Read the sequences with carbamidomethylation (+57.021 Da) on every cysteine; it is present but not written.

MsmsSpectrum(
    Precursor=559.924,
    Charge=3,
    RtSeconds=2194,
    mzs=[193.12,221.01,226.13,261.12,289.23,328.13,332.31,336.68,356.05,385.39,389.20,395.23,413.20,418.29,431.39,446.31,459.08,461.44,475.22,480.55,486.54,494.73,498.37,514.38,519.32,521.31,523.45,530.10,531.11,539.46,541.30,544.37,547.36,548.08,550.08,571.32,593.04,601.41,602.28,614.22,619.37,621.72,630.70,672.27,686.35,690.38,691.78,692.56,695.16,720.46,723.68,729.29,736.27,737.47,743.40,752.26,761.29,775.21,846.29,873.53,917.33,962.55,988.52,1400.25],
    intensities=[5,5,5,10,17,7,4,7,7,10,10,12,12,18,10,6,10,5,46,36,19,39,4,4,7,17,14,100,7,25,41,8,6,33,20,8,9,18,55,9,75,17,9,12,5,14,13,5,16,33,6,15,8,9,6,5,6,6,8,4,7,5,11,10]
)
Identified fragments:
ion	m/z
a2	193.12
b2	221.01
b3-NH3	261.12
y3	289.23
y4	418.29
b12²⁺	459.08
y5	475.22
b13²⁺	494.73
b6	519.32
b14-H2O²⁺	521.31
b14²⁺	530.10
y6-H2O	544.37
b15-H2O²⁺	550.08
y15-H2O²⁺	571.32
y7-H2O	601.41
b16²⁺	602.28
y7	619.37
b17²⁺	630.70
y8-H2O	672.27
y8	690.38
y19-H2O²⁺	720.46
y19²⁺	729.29
y9	761.29
b11	846.29
b12	917.33
b13	988.52
Peptide call: GYGPGSGAGAAAAAGSGEGGR, 0.99
Modifications: none; Calculated monoisotopic mass: 1676.7503 Da; Intensity explained: 58%; Bond coverage: 9 of 20; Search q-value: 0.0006; Organism: Nephila pilipes; Precursor neutral mass: 1676.750 Da

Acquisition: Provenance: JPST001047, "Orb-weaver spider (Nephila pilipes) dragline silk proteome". The sample under study is from Nephila pilipes. Experimental condition: material: dragline silk. The proteins underwent trypsin digestion. Instrument of acquisition: LTQ Orbitrap. The fragment scans are low resolution (about ±0.5 m/z).